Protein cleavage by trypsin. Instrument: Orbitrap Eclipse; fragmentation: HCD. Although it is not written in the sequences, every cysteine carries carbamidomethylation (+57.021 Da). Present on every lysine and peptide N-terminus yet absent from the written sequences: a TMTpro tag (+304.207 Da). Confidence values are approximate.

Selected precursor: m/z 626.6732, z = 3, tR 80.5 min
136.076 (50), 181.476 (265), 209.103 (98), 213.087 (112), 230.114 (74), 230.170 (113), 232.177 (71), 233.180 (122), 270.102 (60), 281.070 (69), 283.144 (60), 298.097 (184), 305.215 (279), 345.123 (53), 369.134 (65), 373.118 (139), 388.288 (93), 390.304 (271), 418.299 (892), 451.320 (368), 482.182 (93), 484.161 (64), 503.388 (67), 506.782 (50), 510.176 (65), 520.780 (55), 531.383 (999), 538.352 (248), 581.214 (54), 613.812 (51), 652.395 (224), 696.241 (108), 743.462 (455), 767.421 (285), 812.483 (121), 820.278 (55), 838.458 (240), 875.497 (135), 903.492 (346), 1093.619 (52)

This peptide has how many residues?
A total of 11 residues.

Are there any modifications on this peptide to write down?
No modifications to list.

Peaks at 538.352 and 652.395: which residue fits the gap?
The gap comes to 114.043. The residue that fits is asparagine (N), residue mass 114.043.

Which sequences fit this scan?
IIPDCHADNSK - 0.99

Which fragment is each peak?
209.10 [int. HA] | 213.09 [int. PD] | 270.10 [int. CH-28] | 298.10 [int. CH] | 305.22 [intact tag] | 369.13 [int. CHA] | 373.12 [int. PDC] | 390.30 [a1] | 418.30 [b1] | 451.32 [y1] | 484.16 [int. DCHA] | 503.39 [a2] | 510.18 [int. PDCH] | 520.78 [b6^2] | 531.38 [b2] | 538.35 [y2] | 581.21 [int. PDCHA] | 613.81 [b8^2] | 652.40 [y3] | 696.24 [int. PDCHAD] | 743.46 [b4] | 767.42 [y4] | 838.46 [y5] | 875.50 [a5] | 903.49 [b5]

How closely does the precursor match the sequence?
Calc. m/z 626.6727, error +0.8 ppm.

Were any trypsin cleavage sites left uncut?
Zero missed sites.

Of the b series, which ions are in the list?
b1, b2, b4, b5, b6 and b8.